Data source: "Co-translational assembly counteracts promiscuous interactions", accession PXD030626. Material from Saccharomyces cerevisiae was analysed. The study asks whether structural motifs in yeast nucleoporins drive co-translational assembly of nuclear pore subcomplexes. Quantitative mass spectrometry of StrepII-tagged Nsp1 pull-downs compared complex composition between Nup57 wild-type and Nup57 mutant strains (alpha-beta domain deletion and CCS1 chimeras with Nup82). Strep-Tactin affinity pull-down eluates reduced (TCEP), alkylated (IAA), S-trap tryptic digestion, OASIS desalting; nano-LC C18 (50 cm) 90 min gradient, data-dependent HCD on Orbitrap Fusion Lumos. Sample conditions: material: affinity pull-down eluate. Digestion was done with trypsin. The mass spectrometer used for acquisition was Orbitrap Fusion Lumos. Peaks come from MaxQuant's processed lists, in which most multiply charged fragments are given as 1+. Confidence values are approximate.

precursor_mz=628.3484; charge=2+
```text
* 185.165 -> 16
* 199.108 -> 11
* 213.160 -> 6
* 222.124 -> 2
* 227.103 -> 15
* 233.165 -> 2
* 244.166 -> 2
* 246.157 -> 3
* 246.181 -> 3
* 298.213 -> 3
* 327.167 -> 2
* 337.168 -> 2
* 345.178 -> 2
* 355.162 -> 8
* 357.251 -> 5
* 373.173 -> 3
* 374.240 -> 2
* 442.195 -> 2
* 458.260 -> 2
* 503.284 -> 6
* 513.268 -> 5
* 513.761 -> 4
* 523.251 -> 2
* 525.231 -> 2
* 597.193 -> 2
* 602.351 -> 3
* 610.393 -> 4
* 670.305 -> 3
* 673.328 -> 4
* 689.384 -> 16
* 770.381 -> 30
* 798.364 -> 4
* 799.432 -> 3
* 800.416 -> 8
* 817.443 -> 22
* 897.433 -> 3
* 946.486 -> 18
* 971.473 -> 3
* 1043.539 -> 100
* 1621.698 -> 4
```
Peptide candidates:
1) LVPEQSVEQVK: 99%
Chemical formula: C55H94N14O19
Theoretical neutral mass: 1254.6820 Da
Mass error: +0.2 ppm
Matched intensity: 75%
Protein: Probable di- and tripeptidase DUG2 (DUG2, P38149)
Measured neutral mass: 1254.682 Da
Residues whose order the peaks leave open: L1-V2, V10-K11
Fragment ions: a2+ (185.165) | int(PE-CO) (199.108) | b2+ (213.160) | int(PE) (227.103) | y2+ (246.181) | int(PEQ) (355.162) | y3+ (374.240) | int(PEQS) (442.195) | y4+ (503.284) | y9-H2O++ (513.268) | y9-NH3++ (513.761) | y5+ (602.351) | int(PEQSVE) (670.305) | y6+ (689.384) | y7-H2O+ (799.432) | y7-NH3+ (800.416) | y7+ (817.443) | y8+ (946.486) | y9+ (1043.539)